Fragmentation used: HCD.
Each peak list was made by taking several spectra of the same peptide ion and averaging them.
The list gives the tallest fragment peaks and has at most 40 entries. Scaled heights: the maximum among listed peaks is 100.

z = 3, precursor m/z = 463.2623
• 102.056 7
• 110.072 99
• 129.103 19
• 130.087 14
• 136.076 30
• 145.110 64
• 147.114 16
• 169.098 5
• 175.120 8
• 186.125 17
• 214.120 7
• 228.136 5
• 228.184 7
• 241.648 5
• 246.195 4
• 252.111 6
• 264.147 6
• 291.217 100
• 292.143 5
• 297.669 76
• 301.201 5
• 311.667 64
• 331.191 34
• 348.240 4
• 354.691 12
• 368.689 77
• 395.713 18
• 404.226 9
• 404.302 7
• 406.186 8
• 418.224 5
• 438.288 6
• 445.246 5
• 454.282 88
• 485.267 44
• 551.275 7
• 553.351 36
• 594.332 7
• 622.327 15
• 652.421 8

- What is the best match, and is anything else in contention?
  {"(itraq4)-WPGHNVVYK(itraq4)": "confident"}

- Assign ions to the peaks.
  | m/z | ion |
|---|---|
| 110.072 | imm. H |
| 136.076 | imm. Y |
| 145.110 | intact tag |
| 186.125 | internal-NV-CO |
| 214.120 | internal-NV |
| 252.111 | internal-HN |
| 291.217 | y1 |
| 292.143 | internal-PGH |
| 311.667 | b4(2+) |
| 331.191 | b1 |
| 368.689 | b5(2+) |
| 406.186 | internal-PGHN |
| 418.224 | b6(2+) |
| 454.282 | y2 |
| 485.267 | b3 |
| 553.351 | y3 |
| 594.332 | a4 |
| 622.327 | b4 |
| 652.421 | y4 |

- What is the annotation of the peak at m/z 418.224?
  What appears at m/z 418.224 is b6(2+), namely the first 6 residues (WPGHNV), charge 2+.

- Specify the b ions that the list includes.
  b1, b3, b4, b5 and b6.

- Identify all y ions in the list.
  y1, y2, y3 and y4.